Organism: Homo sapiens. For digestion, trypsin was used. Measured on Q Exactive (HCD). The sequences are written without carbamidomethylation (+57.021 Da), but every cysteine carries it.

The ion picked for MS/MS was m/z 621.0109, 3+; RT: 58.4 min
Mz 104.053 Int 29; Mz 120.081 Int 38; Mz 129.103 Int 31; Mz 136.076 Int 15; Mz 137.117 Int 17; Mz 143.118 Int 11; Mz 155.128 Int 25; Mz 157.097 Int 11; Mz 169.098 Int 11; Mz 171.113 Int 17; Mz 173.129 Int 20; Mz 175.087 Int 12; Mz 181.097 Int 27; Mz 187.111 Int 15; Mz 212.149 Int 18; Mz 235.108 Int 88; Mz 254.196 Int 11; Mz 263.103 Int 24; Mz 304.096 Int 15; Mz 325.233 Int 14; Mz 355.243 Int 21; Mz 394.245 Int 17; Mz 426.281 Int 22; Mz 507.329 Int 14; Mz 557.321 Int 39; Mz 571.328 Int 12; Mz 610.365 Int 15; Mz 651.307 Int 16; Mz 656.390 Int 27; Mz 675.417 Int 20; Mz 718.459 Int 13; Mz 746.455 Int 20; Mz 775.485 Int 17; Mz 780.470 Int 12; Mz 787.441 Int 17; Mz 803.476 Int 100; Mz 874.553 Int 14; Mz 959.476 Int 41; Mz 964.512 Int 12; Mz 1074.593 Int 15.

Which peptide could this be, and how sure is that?
LNR[+10.0083]LPAAGVGDMVMATVK[+8.0142], secure, 99%

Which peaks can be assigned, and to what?
803.476 -> b8, 959.476 -> y9, 557.321 -> y5, 129.103 -> internal GV-CO, 104.053 -> imm M, 656.390 -> y6, 155.128 -> y1, 426.281 -> y4, 355.243 -> y3, 675.417 -> b6, 746.455 -> b7, 394.245 -> b3, 137.117 -> y1-H2O, 775.485 -> a8, 304.096 -> internal GDM, 1074.593 -> b11, 507.329 -> b4, 718.459 -> a7, 254.196 -> y2, 157.097 -> internal GV, 169.098 -> internal PA

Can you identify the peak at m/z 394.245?
m/z 394.245, ion b3, the first 3 residues (LNR), charge 1+.

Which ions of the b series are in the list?
b3, b4, b6, b7, b8 and b11.

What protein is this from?
Large ribosomal subunit protein uL14 (RPL23, P62829), residues 49 to 66.

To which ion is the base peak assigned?
m/z 803.476: b8, the first 8 residues (LNRLPAAG), charge 1+.